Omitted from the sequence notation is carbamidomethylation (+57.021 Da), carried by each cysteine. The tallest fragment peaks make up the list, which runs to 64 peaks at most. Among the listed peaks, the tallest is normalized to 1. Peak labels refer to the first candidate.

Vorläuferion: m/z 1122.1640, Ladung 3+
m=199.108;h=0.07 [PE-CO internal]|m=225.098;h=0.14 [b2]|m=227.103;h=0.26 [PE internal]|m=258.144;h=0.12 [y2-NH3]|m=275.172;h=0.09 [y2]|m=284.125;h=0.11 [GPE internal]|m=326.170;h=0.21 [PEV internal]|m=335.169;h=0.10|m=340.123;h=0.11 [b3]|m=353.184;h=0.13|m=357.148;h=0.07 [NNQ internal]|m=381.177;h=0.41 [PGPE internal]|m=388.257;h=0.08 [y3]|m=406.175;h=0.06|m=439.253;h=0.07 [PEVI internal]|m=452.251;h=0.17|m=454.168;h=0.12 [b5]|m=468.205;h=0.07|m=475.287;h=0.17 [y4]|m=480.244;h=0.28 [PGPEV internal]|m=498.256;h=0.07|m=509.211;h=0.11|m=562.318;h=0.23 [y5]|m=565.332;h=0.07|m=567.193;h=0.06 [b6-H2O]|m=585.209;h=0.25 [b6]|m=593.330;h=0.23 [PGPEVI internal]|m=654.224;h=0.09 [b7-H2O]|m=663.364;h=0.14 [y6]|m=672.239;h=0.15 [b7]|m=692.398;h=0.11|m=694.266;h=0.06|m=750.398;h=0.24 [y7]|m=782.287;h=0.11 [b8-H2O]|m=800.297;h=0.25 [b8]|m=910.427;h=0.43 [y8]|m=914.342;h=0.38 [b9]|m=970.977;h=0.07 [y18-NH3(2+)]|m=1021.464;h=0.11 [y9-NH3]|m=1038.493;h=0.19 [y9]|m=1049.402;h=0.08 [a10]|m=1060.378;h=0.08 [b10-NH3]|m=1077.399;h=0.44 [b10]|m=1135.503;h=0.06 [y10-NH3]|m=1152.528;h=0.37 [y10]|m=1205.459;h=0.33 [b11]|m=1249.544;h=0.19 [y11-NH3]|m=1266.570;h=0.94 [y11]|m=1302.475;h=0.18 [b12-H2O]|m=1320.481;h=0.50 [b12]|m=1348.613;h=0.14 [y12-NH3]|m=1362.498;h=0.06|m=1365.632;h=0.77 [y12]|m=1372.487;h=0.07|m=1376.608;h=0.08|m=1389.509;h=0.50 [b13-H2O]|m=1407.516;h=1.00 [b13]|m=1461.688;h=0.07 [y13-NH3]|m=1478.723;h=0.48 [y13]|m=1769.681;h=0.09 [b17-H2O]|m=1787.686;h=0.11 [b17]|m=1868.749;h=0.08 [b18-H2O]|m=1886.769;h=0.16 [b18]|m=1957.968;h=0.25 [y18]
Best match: SHDGGMSQNYQDSPGPEVIVNNQCSTSSLQK
ID confidence: 0.99
Modified residues: only the fixed ones; Calculated monoisotopic mass: 3363.4732 Da; Matched intensity: 91%; Bonds covered: 24 of 30; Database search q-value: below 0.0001; Organism: Sus scrofa

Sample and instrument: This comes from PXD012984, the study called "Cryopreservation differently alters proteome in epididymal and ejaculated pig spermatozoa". The specimen is from Sus scrofa domesticus. Sperm pellets extracted in urea/thiourea/CHAPS buffer, cleaned by 1D SDS-PAGE, in-gel trypsin digestion; nanoLC C18 180 min gradient on TripleTOF 5600, data-dependent acquisition for the spectral library and SWATH for quantification. The sample: material: spermatozoa. Cleavage enzyme: trypsin. Spectrometer: TripleTOF 5600.